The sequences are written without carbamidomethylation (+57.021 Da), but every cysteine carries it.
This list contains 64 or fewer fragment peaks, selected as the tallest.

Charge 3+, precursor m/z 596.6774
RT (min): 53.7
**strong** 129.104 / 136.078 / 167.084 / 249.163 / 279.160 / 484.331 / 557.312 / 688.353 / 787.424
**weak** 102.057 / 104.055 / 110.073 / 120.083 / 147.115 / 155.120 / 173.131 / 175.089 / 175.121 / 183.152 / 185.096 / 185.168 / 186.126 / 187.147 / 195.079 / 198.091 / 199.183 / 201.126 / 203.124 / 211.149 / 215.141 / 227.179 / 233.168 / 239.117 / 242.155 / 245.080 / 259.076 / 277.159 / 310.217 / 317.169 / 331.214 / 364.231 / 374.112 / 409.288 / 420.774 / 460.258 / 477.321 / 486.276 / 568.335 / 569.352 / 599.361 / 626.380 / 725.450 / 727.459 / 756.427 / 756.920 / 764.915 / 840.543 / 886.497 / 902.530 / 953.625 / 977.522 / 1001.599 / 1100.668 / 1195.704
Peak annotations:
- y_1, 175.121
- y_3, 331.214
- y_4, 460.258
- y_5, 557.312
- y_5++, 279.160
- y_6, 688.353
- y_7, 787.424
- y_8, 886.497
- y_11, 1195.704
- b_2, 277.159
- b_8, 902.530
- b_9, 1001.599
- b_10, 1100.668
- a_2, 249.163
- int PI-CO, 183.152
- int GK, 186.126
- int PI, 211.149
- int PIV, 310.217
- int MGK, 317.169
- int PIVV, 409.288
- imm E, 102.057
- imm M, 104.055
- imm Y, 136.078
Proposed peptides: {"YIMGKPIVVVMPEVGR": "99%"}
Molecular formula: C82H138N20O20S2 | Share of listed intensity explained: 47% | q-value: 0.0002 | Neutral mass: 1787.010 Da | Stretches of unproven order: Y1-I2, M3-K5, P6-V8, V14-G15
Likely co-fragmented peptide: EM[+15.9949]DEEWLLKDPIVR [z=3] - y_4 484.331, y_5 599.361, y_6 727.459, y_7 840.543, y_8 953.625

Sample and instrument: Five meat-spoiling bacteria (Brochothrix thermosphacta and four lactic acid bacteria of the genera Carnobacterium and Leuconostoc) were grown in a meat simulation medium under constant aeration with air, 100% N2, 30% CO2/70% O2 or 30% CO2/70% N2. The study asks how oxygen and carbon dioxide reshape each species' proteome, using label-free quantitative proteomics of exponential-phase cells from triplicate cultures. Experimental condition: material: bacterial cells; medium: meat simulation medium; time: exponential growth phase. The protein sample was treated with trypsin for digestion. Run on Q Exactive HF-X, fragmented with HCD.